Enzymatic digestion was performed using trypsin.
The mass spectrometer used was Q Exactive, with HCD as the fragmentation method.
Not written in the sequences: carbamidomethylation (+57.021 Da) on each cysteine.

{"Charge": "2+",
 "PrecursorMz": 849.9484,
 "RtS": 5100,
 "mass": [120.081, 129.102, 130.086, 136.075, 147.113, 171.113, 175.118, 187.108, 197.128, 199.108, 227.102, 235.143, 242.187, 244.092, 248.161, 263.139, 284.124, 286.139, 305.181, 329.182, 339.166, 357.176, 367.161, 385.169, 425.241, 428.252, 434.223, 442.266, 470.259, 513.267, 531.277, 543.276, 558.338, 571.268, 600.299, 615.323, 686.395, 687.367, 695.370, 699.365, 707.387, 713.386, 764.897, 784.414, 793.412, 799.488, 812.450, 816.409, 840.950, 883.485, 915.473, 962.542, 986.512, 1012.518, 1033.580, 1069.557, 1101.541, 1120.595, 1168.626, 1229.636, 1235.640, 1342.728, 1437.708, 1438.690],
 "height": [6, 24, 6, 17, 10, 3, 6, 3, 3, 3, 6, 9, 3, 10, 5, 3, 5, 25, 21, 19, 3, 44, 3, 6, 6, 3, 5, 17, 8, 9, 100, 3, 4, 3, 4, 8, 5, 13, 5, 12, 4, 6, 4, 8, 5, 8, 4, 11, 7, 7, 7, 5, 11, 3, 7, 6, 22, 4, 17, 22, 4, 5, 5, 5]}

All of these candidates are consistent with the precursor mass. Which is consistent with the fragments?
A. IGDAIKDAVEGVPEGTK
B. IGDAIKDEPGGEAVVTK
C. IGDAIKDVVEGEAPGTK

A, sequence IGDAIKDAVEGVPEGTK.

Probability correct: 0.99
Peak identities:
y1-H2O	129.102
y1-NH3	130.086
y1	147.113
b2	171.113
int VP	197.128
int PE-CO	199.108
int PE	227.102
int IK	242.187
int GDA	244.092
y2	248.161
int PEG	284.124
b3	286.139
y3	305.181
a4	329.182
b4-H2O	339.166
b4	357.176
int PEGT	385.169
int DAIK	428.252
y4	434.223
a5	442.266
b5	470.259
y5-H2O	513.267
y5	531.277
y12²⁺	615.323
y7	687.367
b7-H2O	695.370
y14²⁺	707.387
b7	713.386
y15²⁺	764.897
b8	784.414
y16²⁺	793.412
y8	816.409
prec-H2O²⁺	840.950
b9	883.485
y9	915.473
y10	986.512
b10	1012.518
b11	1069.557
y11	1101.541
b12	1168.626
y12	1229.636
y13	1342.728